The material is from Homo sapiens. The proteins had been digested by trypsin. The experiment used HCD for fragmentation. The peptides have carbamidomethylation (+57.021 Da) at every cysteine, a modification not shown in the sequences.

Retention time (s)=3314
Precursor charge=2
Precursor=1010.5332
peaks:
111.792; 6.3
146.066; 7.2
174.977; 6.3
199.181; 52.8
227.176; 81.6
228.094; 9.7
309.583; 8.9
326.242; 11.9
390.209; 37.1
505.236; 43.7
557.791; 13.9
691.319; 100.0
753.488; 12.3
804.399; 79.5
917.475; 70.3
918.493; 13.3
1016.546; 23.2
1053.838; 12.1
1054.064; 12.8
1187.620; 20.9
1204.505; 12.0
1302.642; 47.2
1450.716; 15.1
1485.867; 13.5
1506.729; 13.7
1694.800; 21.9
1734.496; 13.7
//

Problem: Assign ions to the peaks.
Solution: 390.209 (y3 +TNR); 505.236 (y4 +D); 691.319 (y5 +W); 804.399 (y6 +I); 917.475 (y7 +I); 1016.546 (y8 +V); 1187.620 (y10 +GN); 1302.642 (y11 +D); 1506.729 (y13 +GF); 1694.800 (y15 +TS); 227.176 (b2 +LL); 326.242 (b3 +V); 199.181 (a2)

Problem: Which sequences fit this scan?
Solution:
- LLVTSGFDGNVIIWDTNR | 99%

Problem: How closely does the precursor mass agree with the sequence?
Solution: The error is +4.6 ppm, given a calculated m/z of 1010.5285.